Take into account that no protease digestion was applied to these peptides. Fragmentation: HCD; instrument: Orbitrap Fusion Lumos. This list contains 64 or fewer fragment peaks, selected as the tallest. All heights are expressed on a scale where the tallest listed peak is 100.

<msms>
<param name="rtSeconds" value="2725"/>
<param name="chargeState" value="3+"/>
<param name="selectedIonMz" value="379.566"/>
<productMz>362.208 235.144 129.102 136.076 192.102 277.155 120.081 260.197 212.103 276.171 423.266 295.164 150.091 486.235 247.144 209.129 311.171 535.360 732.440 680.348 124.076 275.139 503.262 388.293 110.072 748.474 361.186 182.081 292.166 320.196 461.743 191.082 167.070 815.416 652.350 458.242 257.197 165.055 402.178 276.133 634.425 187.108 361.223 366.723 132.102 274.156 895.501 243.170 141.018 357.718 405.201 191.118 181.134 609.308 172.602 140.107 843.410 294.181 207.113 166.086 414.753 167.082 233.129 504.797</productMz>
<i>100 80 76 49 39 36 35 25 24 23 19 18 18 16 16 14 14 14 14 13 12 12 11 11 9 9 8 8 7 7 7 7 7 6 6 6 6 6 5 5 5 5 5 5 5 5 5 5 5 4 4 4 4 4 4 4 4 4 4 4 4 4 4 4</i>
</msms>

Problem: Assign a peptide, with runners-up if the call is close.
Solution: KYPNVFKKI, 0.99

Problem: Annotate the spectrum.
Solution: 132.102 = y(1); 260.197 = y(2); 388.293 = y(3); 535.360 = y(4); 634.425 = y(5); 748.474 = y(6); 423.266 = y(7)^2+; 504.797 = y(8)^2+; 292.166 = b(2); 503.262 = b(4); 243.170 = y(2)-NH3; 414.753 = y(7)-NH3^2+; 274.156 = b(2)-H2O; 275.139 = b(2)-NH3; 486.235 = b(4)-NH3; 361.223 = a(3); 311.171 = PNV internal; 361.186 = NVF internal; 458.242 = PNVF internal; 120.081 = imm(F); 136.076 = imm(Y)

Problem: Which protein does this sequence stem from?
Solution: S-adenosylhomocysteine hydrolase-like protein 1 (AHCYL1, O43865), residues 240 to 248.

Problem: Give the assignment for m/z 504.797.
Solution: The peak at m/z 504.797 is assigned to y(8)^2+, which represents the last 8 residues (YPNVFKKI), charge 2+.

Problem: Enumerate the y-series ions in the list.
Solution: y1, y2, y3, y4, y5, y6, y7 and y8.